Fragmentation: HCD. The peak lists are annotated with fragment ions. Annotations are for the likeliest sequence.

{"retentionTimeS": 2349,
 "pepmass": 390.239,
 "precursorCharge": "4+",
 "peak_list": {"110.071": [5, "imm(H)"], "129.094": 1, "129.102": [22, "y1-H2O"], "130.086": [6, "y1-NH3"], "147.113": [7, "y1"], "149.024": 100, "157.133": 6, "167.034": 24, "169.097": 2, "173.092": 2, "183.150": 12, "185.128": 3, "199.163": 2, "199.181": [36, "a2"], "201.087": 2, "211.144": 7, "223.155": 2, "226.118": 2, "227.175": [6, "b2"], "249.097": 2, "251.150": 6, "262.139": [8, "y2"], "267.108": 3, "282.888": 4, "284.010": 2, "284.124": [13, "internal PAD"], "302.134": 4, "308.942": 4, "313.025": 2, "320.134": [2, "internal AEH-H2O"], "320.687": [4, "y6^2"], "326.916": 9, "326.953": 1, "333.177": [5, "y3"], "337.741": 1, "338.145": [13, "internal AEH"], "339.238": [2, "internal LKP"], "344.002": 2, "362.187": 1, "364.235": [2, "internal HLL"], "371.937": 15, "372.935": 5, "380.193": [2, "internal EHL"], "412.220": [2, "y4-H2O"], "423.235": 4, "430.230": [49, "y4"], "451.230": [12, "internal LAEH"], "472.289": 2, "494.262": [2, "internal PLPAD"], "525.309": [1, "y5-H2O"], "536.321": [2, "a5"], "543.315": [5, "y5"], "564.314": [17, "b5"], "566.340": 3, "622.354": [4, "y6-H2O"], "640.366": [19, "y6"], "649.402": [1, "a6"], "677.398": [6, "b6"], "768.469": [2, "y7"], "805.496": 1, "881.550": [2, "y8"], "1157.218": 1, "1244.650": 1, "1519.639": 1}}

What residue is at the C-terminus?
Lysine, K.

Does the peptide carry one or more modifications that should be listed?
No modification to report.

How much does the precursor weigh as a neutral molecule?
1556.927 Da; that is (m/z − 1.00728) times 4.

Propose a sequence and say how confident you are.
1) LLAEHLLKPLPADK - 99%

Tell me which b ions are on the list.
b2, b5 and b6.